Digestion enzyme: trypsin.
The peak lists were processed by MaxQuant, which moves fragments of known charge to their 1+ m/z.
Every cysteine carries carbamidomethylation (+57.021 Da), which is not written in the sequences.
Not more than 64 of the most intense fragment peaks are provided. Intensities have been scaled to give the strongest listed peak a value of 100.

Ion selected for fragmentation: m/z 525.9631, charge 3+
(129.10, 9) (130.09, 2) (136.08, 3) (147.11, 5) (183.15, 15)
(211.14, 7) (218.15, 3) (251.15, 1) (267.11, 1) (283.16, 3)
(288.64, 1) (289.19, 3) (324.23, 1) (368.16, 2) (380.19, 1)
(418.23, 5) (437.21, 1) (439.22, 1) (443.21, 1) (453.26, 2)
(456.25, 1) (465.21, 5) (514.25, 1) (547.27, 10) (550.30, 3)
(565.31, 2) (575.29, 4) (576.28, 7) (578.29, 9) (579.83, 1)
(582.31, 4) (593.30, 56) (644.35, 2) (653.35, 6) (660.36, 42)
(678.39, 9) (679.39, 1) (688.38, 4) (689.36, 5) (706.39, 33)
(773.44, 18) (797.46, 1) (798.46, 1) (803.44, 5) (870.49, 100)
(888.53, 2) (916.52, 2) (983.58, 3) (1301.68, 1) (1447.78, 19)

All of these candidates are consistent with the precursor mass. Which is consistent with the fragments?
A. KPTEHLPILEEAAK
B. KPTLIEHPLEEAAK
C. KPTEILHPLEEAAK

Best fit: A

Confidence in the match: confident
Labelled peaks:
129.10  y1-H2O
130.09  y1-NH3
147.11  y1
183.15  internal LP-CO
211.14  internal LP
218.15  y2
251.15  internal HL
267.11  internal EH
288.64  b5-NH3++
289.19  y3
324.23  internal LPI
368.16  internal TEH
380.19  internal EHL
418.23  y4
439.22  b4-NH3
443.21  internal LEEA
456.25  b4
465.21  internal PTEH
547.27  y5
565.31  a5
575.29  b5-H2O
576.28  b5-NH3
578.29  internal PTEHL
579.83  b10++
582.31  internal PILEE
593.30  b5
644.35  b11++
653.35  internal PILEEA
660.36  y6
678.39  a6
688.38  b6-H2O
689.36  b6-NH3
706.39  b6
773.44  y7
803.44  b7
870.49  y8
888.53  a8
916.52  b8
983.58  y9
1447.78  y13